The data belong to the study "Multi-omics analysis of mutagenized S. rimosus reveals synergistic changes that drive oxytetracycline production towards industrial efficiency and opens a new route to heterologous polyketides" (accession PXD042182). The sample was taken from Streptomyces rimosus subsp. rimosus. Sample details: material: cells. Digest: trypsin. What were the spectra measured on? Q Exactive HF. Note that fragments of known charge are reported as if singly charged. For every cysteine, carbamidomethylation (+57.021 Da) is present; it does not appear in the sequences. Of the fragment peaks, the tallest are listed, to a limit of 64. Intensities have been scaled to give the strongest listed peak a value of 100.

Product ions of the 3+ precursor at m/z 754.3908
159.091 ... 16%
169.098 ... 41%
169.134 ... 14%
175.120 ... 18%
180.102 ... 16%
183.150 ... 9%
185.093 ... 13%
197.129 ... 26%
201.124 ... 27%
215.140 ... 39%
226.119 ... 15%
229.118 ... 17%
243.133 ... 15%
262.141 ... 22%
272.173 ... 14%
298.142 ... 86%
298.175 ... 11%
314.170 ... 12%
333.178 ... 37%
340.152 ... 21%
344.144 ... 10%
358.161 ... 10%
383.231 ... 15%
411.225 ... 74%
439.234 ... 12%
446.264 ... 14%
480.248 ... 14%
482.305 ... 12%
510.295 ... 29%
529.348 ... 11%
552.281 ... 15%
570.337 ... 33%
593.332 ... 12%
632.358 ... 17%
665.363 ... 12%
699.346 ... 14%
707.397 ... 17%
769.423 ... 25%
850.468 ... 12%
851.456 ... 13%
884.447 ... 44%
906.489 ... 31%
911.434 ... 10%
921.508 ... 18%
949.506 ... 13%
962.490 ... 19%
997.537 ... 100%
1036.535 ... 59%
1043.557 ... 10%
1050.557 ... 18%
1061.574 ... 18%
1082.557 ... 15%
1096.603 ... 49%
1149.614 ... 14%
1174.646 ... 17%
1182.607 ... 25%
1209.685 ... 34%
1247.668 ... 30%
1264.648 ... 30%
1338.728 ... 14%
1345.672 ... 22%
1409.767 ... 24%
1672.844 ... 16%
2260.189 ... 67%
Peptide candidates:
#1 TTLSSVVDLYFEAQHPVGAAR: fairly high
Molecular formula: C101H157N27O32 | Monoisotopic mass: 2260.1488 Da | Precursor error: +0.8 ppm | Share of listed intensity explained: 12% | Cleavages seen: 7 of 20 | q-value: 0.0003 | Taxon: Streptomyces rimosus | Neutral mass: 2260.151 Da | Order not fixed by the main ion series: T1-V6, V7-L9, F11-E12, A13-Q14, P16-A20
Peak assignments: 175.12 is y1 | 185.09 is b2-18 | 298.18 is b3-18 | 570.34 is y6 | 707.40 is y7 | 906.49 is y9 | 1182.61 is y11 | 1345.67 is y12 | 1672.84 is y15